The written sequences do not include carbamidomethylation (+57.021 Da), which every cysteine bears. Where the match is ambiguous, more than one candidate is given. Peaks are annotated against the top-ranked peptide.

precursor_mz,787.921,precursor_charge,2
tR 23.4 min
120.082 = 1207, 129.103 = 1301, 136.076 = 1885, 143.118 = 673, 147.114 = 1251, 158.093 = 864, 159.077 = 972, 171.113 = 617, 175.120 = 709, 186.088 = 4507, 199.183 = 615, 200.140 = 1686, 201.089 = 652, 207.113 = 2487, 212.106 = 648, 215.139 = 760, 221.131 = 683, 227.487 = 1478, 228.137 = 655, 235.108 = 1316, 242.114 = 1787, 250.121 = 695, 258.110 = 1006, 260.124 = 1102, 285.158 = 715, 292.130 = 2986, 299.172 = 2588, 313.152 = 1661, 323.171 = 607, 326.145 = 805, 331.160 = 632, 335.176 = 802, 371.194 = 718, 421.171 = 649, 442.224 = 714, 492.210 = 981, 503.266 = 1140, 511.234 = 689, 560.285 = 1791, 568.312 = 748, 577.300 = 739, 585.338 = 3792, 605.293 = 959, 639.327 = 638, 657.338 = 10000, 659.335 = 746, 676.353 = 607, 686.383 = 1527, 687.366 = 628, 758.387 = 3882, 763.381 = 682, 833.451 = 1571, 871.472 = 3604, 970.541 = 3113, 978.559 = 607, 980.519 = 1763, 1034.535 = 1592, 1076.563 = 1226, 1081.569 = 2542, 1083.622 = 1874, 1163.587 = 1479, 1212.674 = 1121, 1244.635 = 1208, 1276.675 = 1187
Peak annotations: 147.114 y1; 335.176 y3; 503.266 y5; 560.285 y6; 657.338 y7; 758.387 y8; 871.472 y9; 970.541 y10; 1083.622 y11; 1212.674 y12; 235.108 b2; 292.130 b3; 492.210 b5; 605.293 b6; 129.103 y1-H2O; 207.113 a2; 577.300 a6; 201.089 internal AE; 215.139 internal LT; 258.110 internal GAE; 323.171 internal PGPA; 371.194 internal GAEL; 421.171 internal YGAE; 511.234 internal PGPAGM; 136.076 imm. Y
Potential peptides:
* AYGAELVLTPGPAGMK	0.99
Modified residues: none; Molecular formula: C71H115N17O21S; Matched intensity: 49%; Bonds covered: 12 of 15; Observed mass: 1573.827 Da; Order not fixed by the main ion series: A1-Y2, P12-A13, G14-M15

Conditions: Protease: trypsin. Precursors were fragmented using HCD; instrument: Q Exactive HF.